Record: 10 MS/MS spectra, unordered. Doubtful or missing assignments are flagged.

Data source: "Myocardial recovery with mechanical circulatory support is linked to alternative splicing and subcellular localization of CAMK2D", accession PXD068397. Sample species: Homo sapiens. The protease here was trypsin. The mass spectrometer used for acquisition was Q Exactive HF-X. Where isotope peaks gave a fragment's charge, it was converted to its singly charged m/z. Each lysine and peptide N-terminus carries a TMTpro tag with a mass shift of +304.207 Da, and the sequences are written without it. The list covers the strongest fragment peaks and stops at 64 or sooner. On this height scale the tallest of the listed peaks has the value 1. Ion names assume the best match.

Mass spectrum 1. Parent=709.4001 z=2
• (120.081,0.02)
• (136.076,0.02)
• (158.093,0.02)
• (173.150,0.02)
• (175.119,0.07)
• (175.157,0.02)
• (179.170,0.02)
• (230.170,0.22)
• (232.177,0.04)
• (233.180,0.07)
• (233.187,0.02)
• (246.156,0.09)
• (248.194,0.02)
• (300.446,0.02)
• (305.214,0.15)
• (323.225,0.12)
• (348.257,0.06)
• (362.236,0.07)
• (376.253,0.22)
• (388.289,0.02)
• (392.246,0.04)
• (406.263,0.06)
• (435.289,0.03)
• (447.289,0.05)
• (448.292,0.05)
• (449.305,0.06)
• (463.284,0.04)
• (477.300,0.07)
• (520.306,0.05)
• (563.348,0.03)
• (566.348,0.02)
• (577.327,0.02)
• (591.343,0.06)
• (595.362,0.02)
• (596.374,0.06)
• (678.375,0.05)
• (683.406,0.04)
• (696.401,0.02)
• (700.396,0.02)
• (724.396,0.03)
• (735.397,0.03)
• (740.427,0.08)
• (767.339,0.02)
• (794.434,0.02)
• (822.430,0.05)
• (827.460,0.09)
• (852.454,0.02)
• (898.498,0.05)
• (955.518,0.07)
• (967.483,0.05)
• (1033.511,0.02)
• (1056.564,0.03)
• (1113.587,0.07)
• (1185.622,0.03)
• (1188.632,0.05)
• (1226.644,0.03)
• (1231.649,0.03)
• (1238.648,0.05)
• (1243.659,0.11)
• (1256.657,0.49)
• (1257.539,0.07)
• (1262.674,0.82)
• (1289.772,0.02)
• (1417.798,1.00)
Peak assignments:
| m/z | ion |
|---|---|
| 566.35 | y2 |
| 898.50 | y5 |
| 392.25 | b1 |
| 520.31 | b2 |
| 577.33 | b3 |
| 724.40 | b4 |
| 852.45 | b5 |
| 967.48 | b6 |
| 696.40 | a4 |
| 700.40 | prec-18^2 |
| 1417.80 | prec |
| 120.08 | immonium F |
| 305.21 | intact tag |
Leading candidate: SQGFQDK, probability 0.90
Precursor error: -0.1 ppm
Share of listed intensity explained: 27%
Protein: Islet cell autoantigen 1 (ICA1, Q05084)
Taxon: Homo sapiens

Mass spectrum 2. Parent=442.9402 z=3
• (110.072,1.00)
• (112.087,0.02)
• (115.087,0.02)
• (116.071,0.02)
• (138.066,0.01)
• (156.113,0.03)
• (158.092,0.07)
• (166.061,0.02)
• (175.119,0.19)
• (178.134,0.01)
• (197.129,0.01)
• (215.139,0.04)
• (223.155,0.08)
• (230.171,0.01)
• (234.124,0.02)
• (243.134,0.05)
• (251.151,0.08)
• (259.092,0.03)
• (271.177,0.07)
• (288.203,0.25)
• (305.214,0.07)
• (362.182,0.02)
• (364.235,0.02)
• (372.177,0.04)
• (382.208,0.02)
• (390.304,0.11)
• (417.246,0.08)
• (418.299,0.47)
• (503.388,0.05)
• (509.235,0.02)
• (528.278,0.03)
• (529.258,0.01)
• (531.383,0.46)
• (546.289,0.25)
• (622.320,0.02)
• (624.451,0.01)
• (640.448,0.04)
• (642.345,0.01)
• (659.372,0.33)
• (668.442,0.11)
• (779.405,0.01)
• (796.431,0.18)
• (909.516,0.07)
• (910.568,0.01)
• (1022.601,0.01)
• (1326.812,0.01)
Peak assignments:
| m/z | ion |
|---|---|
| 175.12 | y1 |
| 288.20 | y2 |
| 417.25 | y3 |
| 546.29 | y4 |
| 659.37 | y5 |
| 796.43 | y6 |
| 909.52 | y7 |
| 418.30 | b1 |
| 531.38 | b2 |
| 668.44 | b3 |
| 910.57 | b5 |
| 158.09 | y1-17 |
| 271.18 | y2-17 |
| 528.28 | y4-18 |
| 529.26 | y4-17 |
| 642.35 | y5-17 |
| 779.41 | y6-17 |
| 390.30 | a1 |
| 503.39 | a2 |
| 640.45 | a3 |
| 1326.81 | prec |
| 215.14 | internal IE-28 |
| 223.16 | internal LH-28 |
| 243.13 | internal IE |
| 251.15 | internal LH |
| 259.09 | internal EE |
| 364.24 | internal LHI |
| 372.18 | internal IEE |
| 509.24 | internal HIEE |
| 110.07 | immonium H |
| 112.09 | immonium R-17 |
| 305.21 | intact tag |
Leading candidate: LLHIEELR, probability 0.99
Precursor error: -0.3 ppm
Share of listed intensity explained: 95%
Protein: RNA transcription, translation and transport factor protein (RTRAF, Q9Y224)
Taxon: Homo sapiens

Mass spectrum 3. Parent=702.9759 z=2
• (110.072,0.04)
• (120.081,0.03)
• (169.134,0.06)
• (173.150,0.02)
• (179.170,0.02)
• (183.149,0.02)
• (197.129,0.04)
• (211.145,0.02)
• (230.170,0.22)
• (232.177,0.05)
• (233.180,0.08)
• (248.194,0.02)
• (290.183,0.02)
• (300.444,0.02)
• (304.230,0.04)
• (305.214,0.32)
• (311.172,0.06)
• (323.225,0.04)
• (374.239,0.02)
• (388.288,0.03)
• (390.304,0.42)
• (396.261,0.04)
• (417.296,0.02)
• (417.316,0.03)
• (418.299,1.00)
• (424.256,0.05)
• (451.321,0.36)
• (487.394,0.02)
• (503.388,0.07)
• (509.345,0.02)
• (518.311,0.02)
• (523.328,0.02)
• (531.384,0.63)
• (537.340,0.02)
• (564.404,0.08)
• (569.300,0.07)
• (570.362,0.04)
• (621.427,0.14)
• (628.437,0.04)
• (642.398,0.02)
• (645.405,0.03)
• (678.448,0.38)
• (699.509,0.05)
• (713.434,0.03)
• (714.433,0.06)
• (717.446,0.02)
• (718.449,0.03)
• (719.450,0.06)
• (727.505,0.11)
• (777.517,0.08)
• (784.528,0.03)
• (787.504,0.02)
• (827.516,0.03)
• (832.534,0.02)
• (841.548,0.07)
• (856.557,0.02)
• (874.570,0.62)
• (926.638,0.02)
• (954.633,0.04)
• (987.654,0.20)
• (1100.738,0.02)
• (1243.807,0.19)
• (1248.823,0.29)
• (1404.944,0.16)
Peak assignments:
| m/z | ion |
|---|---|
| 451.32 | y1 |
| 564.40 | y2 |
| 621.43 | y3 |
| 678.45 | y4 |
| 777.52 | y5 |
| 874.57 | y6 |
| 987.65 | y7 |
| 418.30 | b1 |
| 531.38 | b2 |
| 628.44 | b3 |
| 727.51 | b4 |
| 784.53 | b5 |
| 841.55 | b6 |
| 954.63 | b7 |
| 390.30 | a1 |
| 503.39 | a2 |
| 699.51 | a4 |
| 926.64 | a7 |
| 1404.94 | prec |
| 169.13 | internal PV-28 |
| 183.15 | internal LP-28 |
| 197.13 | internal PV |
| 211.15 | internal LP |
| 311.17 | internal PVGG |
| 424.26 | internal PVGGI |
| 305.21 | intact tag |
Leading candidate: ILPVGGIK, probability 0.99
Precursor error: +0.8 ppm
Share of listed intensity explained: 74%
Protein: Lon protease homolog, mitochondrial (LONP1, P36776)
Taxon: Homo sapiens

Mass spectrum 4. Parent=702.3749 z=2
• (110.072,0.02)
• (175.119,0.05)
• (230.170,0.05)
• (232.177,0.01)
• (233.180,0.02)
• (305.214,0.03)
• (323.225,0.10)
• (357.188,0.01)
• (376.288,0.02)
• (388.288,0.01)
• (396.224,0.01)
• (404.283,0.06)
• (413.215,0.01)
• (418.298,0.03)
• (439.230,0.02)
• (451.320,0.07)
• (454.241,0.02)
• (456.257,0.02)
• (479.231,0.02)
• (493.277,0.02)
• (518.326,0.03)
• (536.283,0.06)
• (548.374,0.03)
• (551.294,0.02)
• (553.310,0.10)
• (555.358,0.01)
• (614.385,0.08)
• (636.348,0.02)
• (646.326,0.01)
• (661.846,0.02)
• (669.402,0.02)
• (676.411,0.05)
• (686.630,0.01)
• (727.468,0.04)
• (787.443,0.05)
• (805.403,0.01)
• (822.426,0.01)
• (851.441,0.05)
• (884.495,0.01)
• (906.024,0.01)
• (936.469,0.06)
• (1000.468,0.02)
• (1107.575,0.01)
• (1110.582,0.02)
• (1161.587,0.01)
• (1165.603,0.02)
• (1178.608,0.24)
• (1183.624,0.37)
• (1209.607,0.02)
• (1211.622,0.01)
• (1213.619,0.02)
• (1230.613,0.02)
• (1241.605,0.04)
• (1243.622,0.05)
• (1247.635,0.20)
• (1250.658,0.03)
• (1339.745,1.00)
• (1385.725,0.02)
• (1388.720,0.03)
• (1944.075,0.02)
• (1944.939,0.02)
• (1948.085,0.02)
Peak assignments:
| m/z | ion |
|---|---|
| 175.12 | y1 |
| 456.26 | y4 |
| 553.31 | y5 |
| 1000.47 | y8 |
| 404.28 | b1 |
| 518.33 | b2 |
| 851.44 | b4 |
| 439.23 | y4-17 |
| 536.28 | y5-17 |
| 636.35 | y6-64 |
| 822.43 | y7-64 |
| 936.47 | y8-64 |
| 787.44 | b4-64 |
| 884.50 | b5-64 |
| 1211.62 | b8-18 |
| 376.29 | a1 |
| 676.41 | a3 |
| 305.21 | intact tag |
Leading candidate: VNWM[Oxidation]PPPSR, probability 0.90
Precursor error: +0.0 ppm
Share of listed intensity explained: 19%

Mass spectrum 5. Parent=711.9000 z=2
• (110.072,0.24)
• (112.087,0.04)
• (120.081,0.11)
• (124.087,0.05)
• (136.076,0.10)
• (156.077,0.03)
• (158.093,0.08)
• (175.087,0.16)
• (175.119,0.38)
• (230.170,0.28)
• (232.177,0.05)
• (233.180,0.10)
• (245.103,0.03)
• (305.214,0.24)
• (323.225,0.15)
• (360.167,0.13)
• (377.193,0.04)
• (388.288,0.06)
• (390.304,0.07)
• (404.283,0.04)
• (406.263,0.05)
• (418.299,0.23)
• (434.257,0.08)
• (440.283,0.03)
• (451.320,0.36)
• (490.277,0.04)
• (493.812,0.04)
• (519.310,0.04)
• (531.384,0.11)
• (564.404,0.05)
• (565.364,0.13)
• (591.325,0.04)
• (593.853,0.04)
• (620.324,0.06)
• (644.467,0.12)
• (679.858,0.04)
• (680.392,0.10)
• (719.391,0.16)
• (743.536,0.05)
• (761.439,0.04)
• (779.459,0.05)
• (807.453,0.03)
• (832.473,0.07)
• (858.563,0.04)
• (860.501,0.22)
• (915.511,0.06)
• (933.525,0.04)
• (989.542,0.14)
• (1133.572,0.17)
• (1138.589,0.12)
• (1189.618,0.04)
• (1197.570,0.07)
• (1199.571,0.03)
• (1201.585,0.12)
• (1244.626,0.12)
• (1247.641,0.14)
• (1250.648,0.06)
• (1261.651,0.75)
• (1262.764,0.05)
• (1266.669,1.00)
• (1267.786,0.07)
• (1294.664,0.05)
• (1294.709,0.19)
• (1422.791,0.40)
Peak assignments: none made
Leading candidate: not identified

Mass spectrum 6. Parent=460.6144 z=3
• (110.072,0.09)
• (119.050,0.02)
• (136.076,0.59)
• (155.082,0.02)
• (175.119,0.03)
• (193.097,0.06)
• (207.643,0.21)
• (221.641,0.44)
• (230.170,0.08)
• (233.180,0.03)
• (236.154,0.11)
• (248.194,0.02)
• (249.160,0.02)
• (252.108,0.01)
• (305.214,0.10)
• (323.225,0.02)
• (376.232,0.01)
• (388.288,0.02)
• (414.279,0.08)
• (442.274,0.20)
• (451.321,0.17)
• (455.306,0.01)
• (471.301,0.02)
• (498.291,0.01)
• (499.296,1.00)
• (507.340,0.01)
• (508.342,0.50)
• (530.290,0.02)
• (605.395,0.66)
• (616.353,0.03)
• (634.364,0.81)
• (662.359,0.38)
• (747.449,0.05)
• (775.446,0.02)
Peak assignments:
| m/z | ion |
|---|---|
| 451.32 | y1 |
| 508.34 | y2 |
| 605.40 | y3 |
| 442.27 | b1 |
| 221.64 | b1^2 |
| 499.30 | b2 |
| 662.36 | b3 |
| 775.45 | b4 |
| 414.28 | a1 |
| 471.30 | a2 |
| 634.36 | a3 |
| 747.45 | a4 |
| 155.08 | internal PG |
| 110.07 | immonium H |
| 136.08 | immonium Y |
| 305.21 | intact tag |
Leading candidate: HGYIPGK, probability 0.80

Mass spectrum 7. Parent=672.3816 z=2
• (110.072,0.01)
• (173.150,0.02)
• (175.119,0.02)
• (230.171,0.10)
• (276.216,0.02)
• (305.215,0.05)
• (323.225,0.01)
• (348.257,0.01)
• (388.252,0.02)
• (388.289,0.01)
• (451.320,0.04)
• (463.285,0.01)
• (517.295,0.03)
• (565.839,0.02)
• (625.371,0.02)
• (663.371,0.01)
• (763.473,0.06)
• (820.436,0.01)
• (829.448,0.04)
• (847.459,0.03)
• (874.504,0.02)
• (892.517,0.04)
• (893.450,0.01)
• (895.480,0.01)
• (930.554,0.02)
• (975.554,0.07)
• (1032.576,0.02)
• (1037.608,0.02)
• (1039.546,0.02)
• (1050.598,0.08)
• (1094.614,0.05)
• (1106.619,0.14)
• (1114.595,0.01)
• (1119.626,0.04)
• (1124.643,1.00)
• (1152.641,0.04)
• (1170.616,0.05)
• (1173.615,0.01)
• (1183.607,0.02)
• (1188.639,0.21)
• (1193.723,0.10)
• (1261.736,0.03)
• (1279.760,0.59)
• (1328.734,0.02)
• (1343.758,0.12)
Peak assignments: none made
Leading candidate: unassigned

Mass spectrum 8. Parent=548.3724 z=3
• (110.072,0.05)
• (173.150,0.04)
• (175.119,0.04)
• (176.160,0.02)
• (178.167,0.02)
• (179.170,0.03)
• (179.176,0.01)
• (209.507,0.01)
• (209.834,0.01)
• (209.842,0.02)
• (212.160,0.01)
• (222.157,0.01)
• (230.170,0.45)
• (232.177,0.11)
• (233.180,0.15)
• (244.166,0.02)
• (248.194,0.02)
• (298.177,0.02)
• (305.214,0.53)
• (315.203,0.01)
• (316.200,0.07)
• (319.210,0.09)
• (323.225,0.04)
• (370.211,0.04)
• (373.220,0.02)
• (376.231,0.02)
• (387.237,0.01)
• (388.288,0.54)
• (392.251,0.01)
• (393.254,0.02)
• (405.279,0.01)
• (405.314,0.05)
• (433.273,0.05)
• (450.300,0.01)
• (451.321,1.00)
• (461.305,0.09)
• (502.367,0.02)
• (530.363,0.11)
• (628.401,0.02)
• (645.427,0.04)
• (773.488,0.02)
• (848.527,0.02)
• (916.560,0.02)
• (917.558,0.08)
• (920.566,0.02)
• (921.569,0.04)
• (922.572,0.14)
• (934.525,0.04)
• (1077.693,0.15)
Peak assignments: none made
Leading candidate: no reliable match

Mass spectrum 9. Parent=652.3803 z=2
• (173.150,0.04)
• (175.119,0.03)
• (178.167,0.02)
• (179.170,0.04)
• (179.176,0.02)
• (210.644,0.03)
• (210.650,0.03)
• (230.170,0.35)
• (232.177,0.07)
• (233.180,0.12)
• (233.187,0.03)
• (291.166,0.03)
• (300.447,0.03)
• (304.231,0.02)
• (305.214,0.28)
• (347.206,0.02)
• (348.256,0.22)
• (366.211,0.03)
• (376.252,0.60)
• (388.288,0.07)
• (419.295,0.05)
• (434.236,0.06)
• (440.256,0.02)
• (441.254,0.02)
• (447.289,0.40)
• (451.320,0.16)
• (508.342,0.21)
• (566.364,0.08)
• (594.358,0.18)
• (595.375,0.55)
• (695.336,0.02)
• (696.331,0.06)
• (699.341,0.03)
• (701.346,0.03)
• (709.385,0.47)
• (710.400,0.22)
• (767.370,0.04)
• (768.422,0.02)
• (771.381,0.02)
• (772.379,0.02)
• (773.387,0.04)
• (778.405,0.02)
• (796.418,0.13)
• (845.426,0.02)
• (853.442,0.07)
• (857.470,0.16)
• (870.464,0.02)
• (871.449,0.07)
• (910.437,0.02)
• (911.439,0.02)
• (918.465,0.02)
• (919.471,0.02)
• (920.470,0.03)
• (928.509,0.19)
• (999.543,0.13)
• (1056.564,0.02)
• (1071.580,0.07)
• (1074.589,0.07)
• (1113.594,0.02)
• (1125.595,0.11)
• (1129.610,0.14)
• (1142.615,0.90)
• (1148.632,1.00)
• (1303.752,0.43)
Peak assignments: none made
Leading candidate: unidentified

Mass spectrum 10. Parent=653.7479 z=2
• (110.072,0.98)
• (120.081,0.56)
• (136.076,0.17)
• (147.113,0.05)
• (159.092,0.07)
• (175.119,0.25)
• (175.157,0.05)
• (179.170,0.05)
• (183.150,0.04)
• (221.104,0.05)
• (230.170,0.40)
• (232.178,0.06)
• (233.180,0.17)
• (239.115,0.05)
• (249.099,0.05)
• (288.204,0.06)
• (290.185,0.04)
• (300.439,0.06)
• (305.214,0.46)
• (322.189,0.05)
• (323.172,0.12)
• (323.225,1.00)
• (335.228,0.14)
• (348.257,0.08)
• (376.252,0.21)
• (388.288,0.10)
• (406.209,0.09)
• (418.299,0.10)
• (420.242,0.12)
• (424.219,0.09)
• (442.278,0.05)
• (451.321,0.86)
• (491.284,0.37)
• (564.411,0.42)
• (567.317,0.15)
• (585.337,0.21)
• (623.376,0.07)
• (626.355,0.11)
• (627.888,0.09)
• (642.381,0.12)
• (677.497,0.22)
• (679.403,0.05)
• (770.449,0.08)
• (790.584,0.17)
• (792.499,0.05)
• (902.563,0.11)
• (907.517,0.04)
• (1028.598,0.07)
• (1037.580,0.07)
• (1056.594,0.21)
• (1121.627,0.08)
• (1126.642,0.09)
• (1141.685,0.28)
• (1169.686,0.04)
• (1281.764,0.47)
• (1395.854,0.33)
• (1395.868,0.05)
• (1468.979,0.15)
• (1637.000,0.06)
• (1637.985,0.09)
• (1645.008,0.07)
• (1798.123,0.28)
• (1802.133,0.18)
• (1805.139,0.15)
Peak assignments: none made
Leading candidate: no peptide assigned